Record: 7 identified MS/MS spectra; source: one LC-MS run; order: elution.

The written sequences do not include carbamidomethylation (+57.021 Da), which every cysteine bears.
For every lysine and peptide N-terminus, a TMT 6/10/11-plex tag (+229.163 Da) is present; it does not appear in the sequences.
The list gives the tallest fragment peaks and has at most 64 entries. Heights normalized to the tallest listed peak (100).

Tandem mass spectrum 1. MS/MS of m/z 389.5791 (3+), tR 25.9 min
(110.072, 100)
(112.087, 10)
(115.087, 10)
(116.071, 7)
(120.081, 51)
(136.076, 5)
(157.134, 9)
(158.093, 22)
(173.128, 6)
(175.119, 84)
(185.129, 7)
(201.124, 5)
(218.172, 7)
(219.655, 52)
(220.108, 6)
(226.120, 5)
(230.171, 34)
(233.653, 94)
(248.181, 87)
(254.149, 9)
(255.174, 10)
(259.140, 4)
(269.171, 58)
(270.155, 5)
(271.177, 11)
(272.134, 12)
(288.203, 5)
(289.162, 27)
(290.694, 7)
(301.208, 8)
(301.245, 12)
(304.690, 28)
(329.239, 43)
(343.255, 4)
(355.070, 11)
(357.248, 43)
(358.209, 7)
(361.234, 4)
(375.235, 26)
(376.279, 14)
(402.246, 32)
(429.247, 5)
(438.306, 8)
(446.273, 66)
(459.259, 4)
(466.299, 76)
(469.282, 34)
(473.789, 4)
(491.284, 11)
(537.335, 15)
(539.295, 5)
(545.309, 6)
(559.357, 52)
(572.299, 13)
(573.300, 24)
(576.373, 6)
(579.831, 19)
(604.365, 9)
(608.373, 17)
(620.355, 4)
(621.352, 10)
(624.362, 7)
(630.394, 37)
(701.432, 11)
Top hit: VHAALASLR - confident
Interpreted peaks:
110.072: immonium H
112.087: immonium R-NH3
157.134: int AL-CO
158.093: y(1)-NH3
173.128: int SL-CO
175.119: y(1)
185.129: int AL
201.124: int SL
230.171: cleaved tag
233.653: b(2)(2+)
269.171: b(3)(2+)
271.177: y(2)-NH3
288.203: y(2)
301.245: a(1)
304.690: b(4)(2+)
329.239: b(1)
358.209: y(3)-NH3
361.234: b(5)(2+)
375.235: y(3)
429.247: y(4)-NH3
438.306: a(2)
446.273: y(4)
466.299: b(2)
537.335: b(3)
559.357: y(5)
608.373: b(4)
630.394: y(6)
701.432: y(7)

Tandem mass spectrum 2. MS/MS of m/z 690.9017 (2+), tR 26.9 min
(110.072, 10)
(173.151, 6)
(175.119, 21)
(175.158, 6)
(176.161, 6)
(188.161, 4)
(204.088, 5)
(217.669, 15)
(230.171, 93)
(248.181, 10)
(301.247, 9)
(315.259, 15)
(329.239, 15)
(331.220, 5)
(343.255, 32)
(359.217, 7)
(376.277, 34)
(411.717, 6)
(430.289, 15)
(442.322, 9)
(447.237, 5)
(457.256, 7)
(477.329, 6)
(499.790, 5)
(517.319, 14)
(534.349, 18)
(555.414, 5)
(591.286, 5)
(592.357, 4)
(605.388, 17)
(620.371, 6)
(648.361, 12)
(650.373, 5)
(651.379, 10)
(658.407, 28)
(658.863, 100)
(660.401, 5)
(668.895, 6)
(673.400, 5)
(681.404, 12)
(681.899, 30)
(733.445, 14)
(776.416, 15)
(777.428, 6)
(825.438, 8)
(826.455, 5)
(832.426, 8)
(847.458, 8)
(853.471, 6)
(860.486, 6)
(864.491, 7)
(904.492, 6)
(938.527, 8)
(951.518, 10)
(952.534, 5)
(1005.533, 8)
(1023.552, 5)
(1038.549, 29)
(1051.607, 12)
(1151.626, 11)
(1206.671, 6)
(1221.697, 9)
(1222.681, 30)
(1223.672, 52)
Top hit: LSSMQAGTK - confident
Interpreted peaks:
230.171: cleaved tag
315.259: a(1)
343.255: b(1)
376.277: y(1)
430.289: b(2)
477.329: y(2)
517.319: b(3)
534.349: y(3)
605.388: y(4)
620.371: a(4)
648.361: b(4)
681.899: prec-H2O(2+)
733.445: y(5)
776.416: b(5)
847.458: b(6)
864.491: y(6)
904.492: b(7)
951.518: y(7)
1005.533: b(8)
1038.549: y(8)
Likely also present: VLIAAHGNSLR, charge 2, m/z 690.42; its peaks: y(1) 175.119, b(2) 442.322, b(3) 555.414, y(8) 825.438, y(9) 938.527, y(10) 1051.607

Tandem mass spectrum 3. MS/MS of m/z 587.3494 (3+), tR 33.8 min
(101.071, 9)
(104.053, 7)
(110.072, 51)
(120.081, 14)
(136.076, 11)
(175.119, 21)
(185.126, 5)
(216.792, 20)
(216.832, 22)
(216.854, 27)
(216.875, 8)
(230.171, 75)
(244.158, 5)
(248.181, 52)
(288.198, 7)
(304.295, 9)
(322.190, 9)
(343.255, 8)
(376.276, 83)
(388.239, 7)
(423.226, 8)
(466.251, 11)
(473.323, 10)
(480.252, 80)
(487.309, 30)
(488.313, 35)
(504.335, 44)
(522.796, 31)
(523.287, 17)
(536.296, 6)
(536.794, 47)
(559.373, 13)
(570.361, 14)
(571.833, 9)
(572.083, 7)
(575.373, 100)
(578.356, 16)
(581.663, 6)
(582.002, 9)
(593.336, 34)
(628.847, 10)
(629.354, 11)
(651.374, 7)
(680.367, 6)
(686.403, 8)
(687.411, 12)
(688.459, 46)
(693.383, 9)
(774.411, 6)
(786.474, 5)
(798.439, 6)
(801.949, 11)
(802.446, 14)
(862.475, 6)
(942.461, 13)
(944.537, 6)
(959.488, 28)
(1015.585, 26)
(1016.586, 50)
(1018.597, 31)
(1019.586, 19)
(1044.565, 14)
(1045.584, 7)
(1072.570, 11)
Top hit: RQEMANILAQK - confident
Interpreted peaks:
101.071: immonium Q
104.053: immonium M
230.171: cleaved tag
244.158: y(2)-NH3(2+)
322.190: b(3)(2+)
376.276: y(1)
423.226: b(5)(2+)
480.252: b(6)(2+)
487.309: y(2)-NH3
504.335: y(2)
536.794: b(7)(2+)
575.373: y(3)
581.663: prec-NH3(3+)
582.002: prec-NH3(3+) 13C
593.336: b(8)(2+)
628.847: b(9)(2+)
629.354: b(9)(2+) 13C
688.459: y(4)
774.411: b(4)
942.461: b(6)-NH3
959.488: b(6)
1072.570: b(7)

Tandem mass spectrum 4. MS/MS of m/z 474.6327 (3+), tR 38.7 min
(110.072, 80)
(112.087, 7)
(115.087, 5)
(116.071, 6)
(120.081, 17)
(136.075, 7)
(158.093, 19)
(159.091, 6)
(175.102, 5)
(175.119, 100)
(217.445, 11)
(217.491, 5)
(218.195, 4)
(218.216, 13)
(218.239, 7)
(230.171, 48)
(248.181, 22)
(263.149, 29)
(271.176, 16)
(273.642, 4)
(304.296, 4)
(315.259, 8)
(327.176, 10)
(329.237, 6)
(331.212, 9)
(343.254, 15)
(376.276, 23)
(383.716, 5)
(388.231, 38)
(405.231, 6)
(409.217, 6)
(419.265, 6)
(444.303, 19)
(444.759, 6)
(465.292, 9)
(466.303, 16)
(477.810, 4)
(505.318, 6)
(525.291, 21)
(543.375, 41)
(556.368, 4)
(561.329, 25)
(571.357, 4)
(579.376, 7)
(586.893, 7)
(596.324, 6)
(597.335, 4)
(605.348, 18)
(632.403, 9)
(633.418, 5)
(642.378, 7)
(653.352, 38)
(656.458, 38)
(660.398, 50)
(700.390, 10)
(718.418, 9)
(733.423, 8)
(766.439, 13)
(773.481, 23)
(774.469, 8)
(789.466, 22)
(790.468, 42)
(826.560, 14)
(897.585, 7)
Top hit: TLVLLGAHGVGR - confident
Interpreted peaks:
110.072: immonium H
112.087: immonium R-NH3
158.093: y(1)-NH3
175.119: y(1)
230.171: cleaved tag
263.149: y(5)(2+)
327.176: y(7)(2+)
331.212: b(1)
383.716: y(8)(2+)
388.231: y(4)
444.303: b(2)
525.291: y(5)
543.375: b(3)
596.324: y(6)
653.352: y(7)
656.458: b(4)
766.439: y(8)
826.560: b(6)
897.585: b(7)

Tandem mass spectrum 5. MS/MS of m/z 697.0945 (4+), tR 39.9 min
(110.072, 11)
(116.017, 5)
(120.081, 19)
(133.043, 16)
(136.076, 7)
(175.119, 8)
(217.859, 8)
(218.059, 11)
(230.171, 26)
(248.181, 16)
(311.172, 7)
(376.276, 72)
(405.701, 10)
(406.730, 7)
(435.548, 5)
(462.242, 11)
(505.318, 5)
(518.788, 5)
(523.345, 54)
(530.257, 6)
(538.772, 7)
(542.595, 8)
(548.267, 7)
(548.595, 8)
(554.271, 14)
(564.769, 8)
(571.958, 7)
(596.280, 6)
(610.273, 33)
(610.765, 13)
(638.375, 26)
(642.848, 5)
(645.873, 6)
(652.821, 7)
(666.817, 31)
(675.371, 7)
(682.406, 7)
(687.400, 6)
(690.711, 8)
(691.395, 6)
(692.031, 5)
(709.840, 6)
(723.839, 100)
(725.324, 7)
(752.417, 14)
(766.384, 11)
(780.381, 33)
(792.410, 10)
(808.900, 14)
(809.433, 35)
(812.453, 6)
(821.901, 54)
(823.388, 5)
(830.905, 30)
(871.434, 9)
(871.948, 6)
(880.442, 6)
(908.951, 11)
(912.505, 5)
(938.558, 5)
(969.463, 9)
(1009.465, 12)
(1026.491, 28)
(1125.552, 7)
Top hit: DRVPDSCCINITVGCGNDFK - confident
Interpreted peaks:
120.081: immonium F
133.043: immonium C(cam)
218.059: int GC
230.171: cleaved tag
311.172: y(3)-NH3(2+)
376.276: y(1)
406.730: b(5)(2+)
523.345: y(2)
530.257: b(7)(2+)
554.271: y(8)-H2O(2+)
610.273: b(8)(2+)
638.375: y(3)
666.817: b(9)(2+)
723.839: b(10)(2+)
752.417: y(4)
780.381: b(11)(2+)
792.410: y(5)-NH3
809.433: y(5)
812.453: b(5)
821.901: b(12)-H2O(2+)
830.905: b(12)(2+)
871.434: b(13)-H2O(2+)
880.442: b(13)(2+)
908.951: b(14)(2+)
969.463: y(6)
1009.465: y(7)-NH3
1026.491: y(7)
1125.552: y(8)

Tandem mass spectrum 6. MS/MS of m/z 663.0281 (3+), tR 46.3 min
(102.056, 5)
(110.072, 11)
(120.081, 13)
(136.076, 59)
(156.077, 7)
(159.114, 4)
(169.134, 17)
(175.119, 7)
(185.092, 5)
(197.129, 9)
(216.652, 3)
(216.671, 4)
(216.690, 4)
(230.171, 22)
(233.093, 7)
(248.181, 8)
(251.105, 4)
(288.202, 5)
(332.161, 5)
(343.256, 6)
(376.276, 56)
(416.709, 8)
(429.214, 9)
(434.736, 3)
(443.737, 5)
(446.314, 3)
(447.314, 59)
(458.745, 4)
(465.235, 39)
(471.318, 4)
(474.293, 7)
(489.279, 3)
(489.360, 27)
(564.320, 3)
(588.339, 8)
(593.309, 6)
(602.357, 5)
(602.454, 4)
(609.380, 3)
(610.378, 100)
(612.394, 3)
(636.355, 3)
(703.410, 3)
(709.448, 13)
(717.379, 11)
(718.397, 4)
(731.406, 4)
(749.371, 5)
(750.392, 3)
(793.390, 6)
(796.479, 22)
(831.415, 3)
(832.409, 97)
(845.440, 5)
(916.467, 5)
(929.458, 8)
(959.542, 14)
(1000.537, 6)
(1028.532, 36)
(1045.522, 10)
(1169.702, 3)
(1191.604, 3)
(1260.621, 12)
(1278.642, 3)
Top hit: LMNEDPVYSVYAK - confident
Interpreted peaks:
102.056: immonium E
136.076: immonium Y
169.134: int PV-CO
197.129: int PV
230.171: cleaved tag
233.093: int YS-H2O
251.105: int YS
343.256: b(1)
376.276: y(1)
447.314: y(2)
474.293: b(2)
588.339: b(3)
610.378: y(3)
709.448: y(4)
717.379: b(4)
796.479: y(5)
832.409: b(5)
929.458: b(6)
959.542: y(6)
1000.537: a(7)
1028.532: b(7)
1191.604: b(8)
1260.621: b(9)-H2O

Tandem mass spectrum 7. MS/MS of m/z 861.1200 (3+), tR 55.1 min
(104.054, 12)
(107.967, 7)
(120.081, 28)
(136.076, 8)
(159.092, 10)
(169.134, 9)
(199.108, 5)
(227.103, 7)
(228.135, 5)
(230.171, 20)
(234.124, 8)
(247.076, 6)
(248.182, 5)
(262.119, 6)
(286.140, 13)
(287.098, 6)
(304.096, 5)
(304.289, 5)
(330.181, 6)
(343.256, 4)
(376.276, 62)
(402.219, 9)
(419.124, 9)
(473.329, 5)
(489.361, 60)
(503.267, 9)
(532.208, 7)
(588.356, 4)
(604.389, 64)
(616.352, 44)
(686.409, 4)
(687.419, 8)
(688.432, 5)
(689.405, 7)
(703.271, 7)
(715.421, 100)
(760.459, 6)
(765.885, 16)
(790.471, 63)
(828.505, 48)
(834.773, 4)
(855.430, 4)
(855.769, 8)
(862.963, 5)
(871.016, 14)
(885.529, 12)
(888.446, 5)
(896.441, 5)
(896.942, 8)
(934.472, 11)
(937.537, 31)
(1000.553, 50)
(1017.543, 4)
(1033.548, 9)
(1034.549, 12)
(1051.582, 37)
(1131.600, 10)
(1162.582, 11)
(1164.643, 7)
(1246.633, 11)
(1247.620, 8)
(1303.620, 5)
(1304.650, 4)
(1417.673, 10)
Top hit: GDTLVLGDMDGNLNFWDLK - confident
Interpreted peaks:
104.054: immonium M
120.081: immonium F
159.092: immonium W
228.135: int NL
230.171: cleaved tag
234.124: int NF-CO
247.076: int DM
262.119: int NF
286.140: int LGD
287.098: int DGN
304.096: int GDM
376.276: y(1)
402.219: b(2)
419.124: int GDMD
489.361: y(2)
503.267: b(3)
588.356: a(4)
604.389: y(3)
616.352: b(4)
715.421: b(5)
790.471: y(4)
828.505: b(6)
885.529: b(7)
937.537: y(5)
1000.553: b(8)
1034.549: y(6)-NH3
1051.582: y(6)
1131.600: b(9)
1246.633: b(10)
1417.673: b(12)

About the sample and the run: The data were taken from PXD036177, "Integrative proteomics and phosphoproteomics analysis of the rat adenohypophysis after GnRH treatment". The sample originates from Rattus norvegicus. Recorded for this sample: material: adenohypophysis; multiplexed conditions: negative control and GnRH (gonadorelin) treated. Peptides were produced with trypsin as the protease. Spectra from Q Exactive HF, fragmentation method HCD.